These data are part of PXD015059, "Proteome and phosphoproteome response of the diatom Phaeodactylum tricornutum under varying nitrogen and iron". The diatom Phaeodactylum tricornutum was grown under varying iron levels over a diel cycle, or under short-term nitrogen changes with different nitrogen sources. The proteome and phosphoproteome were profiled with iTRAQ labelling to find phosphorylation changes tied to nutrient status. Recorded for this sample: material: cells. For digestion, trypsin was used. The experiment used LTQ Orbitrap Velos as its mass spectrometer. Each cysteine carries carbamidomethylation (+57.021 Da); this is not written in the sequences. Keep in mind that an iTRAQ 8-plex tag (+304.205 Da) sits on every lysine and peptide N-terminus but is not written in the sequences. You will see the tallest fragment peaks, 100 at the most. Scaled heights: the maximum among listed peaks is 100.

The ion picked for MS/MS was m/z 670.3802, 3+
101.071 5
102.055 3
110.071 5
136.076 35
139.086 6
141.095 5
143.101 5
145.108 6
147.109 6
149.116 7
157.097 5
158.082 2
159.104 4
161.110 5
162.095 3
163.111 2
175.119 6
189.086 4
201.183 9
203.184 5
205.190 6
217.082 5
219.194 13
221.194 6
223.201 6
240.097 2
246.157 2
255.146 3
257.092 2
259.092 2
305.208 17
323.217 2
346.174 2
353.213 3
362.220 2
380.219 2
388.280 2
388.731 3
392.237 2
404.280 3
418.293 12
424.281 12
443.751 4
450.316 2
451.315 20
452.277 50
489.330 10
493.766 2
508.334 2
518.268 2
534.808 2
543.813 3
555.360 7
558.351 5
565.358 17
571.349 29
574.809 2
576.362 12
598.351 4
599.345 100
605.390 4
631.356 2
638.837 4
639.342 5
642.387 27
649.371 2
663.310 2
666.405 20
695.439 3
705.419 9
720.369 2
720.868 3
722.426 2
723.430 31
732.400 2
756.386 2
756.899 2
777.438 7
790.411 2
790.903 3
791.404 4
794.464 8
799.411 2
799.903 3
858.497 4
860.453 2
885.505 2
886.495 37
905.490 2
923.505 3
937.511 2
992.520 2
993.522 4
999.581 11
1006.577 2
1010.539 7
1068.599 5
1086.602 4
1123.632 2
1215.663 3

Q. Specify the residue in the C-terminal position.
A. Lysine, K.

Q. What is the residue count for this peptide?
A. 12 residues long.

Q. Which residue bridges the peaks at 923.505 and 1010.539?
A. A residue mass of 87.032, that of serine (S), matches the observed gap of 87.034.

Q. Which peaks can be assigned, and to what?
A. 451.32 is y(1)+ +K, 565.36 is y(2)+ +N, 666.41 is y(3)+ +T, 794.46 is y(4)+ +Q, 923.51 is y(5)+ +E, 1010.54 is y(6)+ +S, 1123.63 is y(7)+ +L, 418.29 is b(1)+ +I, 489.33 is b(2)+ +A, 576.36 is b(3)+ +S, 723.43 is b(4)+ +F, 886.50 is b(5)+ +Y, 999.58 is b(6)+ +L, 1086.60 is b(7)+ +S, 1215.66 is b(8)+ +E, 649.37 is y(3)-NH3+, 777.44 is y(4)-NH3+, 388.73 is y(4)-H2O++, 905.49 is y(5)-H2O+, 992.52 is y(6)-H2O+, 993.52 is y(6)-NH3+, 558.35 is b(3)-H2O+, 705.42 is b(4)-H2O+, 1068.60 is b(7)-H2O+, 695.44 is a(4)+, 858.50 is a(5)+, 101.07 is Q immonium, 102.06 is E immonium, 136.08 is Y immonium

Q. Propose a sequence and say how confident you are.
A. IASFYLSEQTNK
Probability: 0.99
Could also be: n/a

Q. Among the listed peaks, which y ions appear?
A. y1, y2, y3, y4, y5, y6 and y7.

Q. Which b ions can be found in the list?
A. b1, b2, b3, b4, b5, b6, b7 and b8.